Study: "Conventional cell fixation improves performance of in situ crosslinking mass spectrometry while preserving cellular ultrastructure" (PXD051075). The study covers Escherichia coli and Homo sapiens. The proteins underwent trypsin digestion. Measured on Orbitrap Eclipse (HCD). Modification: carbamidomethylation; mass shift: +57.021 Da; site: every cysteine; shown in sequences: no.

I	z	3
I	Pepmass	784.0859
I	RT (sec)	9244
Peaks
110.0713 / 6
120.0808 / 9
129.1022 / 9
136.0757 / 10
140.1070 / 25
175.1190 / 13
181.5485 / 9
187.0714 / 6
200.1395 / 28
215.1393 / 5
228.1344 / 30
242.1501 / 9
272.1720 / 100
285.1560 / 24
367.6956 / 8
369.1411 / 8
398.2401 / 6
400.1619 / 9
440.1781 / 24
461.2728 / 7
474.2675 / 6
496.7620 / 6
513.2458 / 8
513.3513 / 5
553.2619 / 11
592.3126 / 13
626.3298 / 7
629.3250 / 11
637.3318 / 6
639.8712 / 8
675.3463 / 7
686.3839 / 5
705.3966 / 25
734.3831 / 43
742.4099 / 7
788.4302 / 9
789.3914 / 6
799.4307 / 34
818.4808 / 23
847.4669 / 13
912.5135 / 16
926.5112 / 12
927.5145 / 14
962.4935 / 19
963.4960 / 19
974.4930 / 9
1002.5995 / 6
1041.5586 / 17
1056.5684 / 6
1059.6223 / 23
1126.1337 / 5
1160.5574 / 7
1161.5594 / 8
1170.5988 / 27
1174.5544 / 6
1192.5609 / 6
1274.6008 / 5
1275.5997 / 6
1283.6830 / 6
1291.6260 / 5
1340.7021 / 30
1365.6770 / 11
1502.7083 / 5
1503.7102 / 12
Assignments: y5 (461.27); y6 (592.31); y7 (705.40); y8 (818.48); y9 (1002.60); y10 (1059.62); b3 (400.16); b4 (513.25); b5 (626.33); b6 (789.39); b11 (1192.56); b12 (1291.63); y1-H2O (129.10); y2-H2O (200.14); b11-H2O (1174.55); H immonium (110.07); F immonium (120.08); Y immonium (136.08)
Candidate: FDHILYTGSTGVGK(prop)IIMTAAAK
Match confidence: high, 90%
PTMs: propionylation on K14 | Theoretical neutral mass: 2349.2403 Da | Bond coverage: 11 of 21 | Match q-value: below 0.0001 | Order not fixed by the main ion series: F1-H3, T7-G11, T18-K22